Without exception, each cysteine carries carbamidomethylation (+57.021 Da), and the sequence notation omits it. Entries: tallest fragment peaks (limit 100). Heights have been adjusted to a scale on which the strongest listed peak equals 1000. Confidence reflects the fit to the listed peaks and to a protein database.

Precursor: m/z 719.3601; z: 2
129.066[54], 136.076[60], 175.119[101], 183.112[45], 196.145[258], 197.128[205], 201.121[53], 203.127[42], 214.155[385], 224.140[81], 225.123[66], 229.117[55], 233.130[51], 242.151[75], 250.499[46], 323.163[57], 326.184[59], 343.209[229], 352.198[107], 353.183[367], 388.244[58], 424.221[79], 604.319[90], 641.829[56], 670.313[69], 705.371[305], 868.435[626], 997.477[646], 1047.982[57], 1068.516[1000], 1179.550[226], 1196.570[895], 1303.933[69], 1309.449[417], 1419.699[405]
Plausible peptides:
1. QIQAEYTNFPAR 0.99
Modified residues: none
Monoisotopic mass: 1436.7048 Da
Bond coverage: 8 of 11
Order not fixed by the main ion series: Q1-I2, N8-F9, P10-A11
Fragment assignments:
| m/z | ion |
|---|---|
| 136.076 | Y immonium |
| 175.119 | y1 |
| 214.155 | a2 |
| 224.140 | b2-H2O |
| 225.123 | b2-NH3 |
| 242.151 | b2 |
| 326.184 | y3-NH3 |
| 343.209 | y3 |
| 352.198 | b3-H2O |
| 353.183 | y6²⁺ |
| 424.221 | b4-NH3 |
| 604.319 | y5 |
| 705.371 | y6 |
| 868.435 | y7 |
| 997.477 | y8 |
| 1068.516 | y9 |
| 1179.550 | y10-NH3 |
| 1196.570 | y10 |

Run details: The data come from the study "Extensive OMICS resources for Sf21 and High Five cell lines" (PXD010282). Species in the dataset: Spodoptera frugiperda and Trichoplusia ni. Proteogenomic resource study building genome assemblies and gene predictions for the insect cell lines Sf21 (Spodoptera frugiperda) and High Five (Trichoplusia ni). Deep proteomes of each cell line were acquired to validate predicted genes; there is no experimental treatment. Sample details: strain: High Five; material: cells; extract: tryptic peptides, high pH reversed-phase prefractionated; method: MaxQuant Andromeda peak list, HCD FTMS. The protein sample was treated with trypsin for digestion. Peaks come from MaxQuant's processed lists, in which most multiply charged fragments are given as 1+.